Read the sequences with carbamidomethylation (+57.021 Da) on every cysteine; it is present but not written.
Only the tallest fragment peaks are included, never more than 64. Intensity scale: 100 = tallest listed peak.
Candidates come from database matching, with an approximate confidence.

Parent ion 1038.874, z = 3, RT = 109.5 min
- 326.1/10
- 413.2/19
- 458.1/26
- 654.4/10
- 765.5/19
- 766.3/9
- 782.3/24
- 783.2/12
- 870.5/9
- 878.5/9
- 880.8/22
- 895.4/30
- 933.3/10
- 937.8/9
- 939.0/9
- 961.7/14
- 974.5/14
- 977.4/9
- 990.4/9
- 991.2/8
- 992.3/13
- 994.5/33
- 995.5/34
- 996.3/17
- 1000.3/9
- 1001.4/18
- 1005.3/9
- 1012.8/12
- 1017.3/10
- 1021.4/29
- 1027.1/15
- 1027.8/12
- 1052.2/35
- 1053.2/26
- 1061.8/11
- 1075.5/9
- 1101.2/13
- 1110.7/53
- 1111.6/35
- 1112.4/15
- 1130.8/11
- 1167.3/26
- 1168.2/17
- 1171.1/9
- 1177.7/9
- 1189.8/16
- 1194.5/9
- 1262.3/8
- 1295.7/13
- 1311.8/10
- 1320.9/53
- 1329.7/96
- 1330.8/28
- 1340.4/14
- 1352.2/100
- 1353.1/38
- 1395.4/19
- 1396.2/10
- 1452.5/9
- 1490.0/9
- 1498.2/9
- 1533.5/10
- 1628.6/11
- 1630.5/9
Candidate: VGETAPPNAYTVTDLVEYSIVIQQLSNGK(+8)
ID confidence: 0.90
Could also be: nothing close
Mods: a heavy SILAC label on K29
Theoretical neutral mass: 3113.6012 Da
Matched intensity: 47%
Backbone bonds with an ion: 10 of 28
Source protein: Dolichyl-diphosphooligosaccharide--protein glycosyltransferase 48 kDa subunit (DDOST, P39656)
Taxon: Homo sapiens
Matched peaks:
- 326.1/10 <y3>
- 413.2/19 <y4>
- 458.1/26 <b5>
- 654.4/10 <y6>
- 765.5/19 <b15++>
- 766.3/9 <?>
- 782.3/24 <y7>
- 783.2/12 <y7 isotope>
- 870.5/9 <b17-H2O++>
- 878.5/9 <y8-NH3>
- 880.8/22 <?>
- 895.4/30 <y8>
- 933.3/10 <?>
- 937.8/9 <?>
- 939.0/9 <?>
- 961.7/14 <?>
- 974.5/14 <?>
- 977.4/9 <?>
- 990.4/9 <?>
- 991.2/8 <?>
- 992.3/13 <?>
- 994.5/33 <y9>
- 995.5/34 <b19-H2O++>
- 996.3/17 <?>
- 1000.3/9 <b10>
- 1001.4/18 <?>
- 1005.3/9 <?>
- 1012.8/12 <?>
- 1017.3/10 <?>
- 1021.4/29 <?>
- 1027.1/15 <?>
- 1027.8/12 <?>
- 1052.2/35 <b20-H2O++>
- 1053.2/26 <?>
- 1061.8/11 <?>
- 1075.5/9 <?>
- 1101.2/13 <?>
- 1110.7/53 <b21++>
- 1111.6/35 <?>
- 1112.4/15 <?>
- 1130.8/11 <?>
- 1167.3/26 <b22++>
- 1168.2/17 <?>
- 1171.1/9 <?>
- 1177.7/9 <?>
- 1189.8/16 <?>
- 1194.5/9 <?>
- 1262.3/8 <?>
- 1295.7/13 <?>
- 1311.8/10 <?>
- 1320.9/53 <?>
- 1329.7/96 <y24++>
- 1330.8/28 <?>
- 1340.4/14 <?>
- 1352.2/100 <b25++>
- 1353.1/38 <?>
- 1395.4/19 <b26++>
- 1396.2/10 <?>
- 1452.5/9 <b27++>
- 1490.0/9 <?>
- 1498.2/9 <?>
- 1533.5/10 <?>
- 1628.6/11 <?>
- 1630.5/9 <?>

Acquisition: Sample species: Homo sapiens. Conditions of this sample: strain: HEK293; material: cells; genotype: stable BZW2 expression; extract: anti-FLAG immunoprecipitation. The peptides come from proteins digested with trypsin. Acquisition: CID on Orbitrap Fusion. The fragment scans are low resolution (about ±0.5 m/z).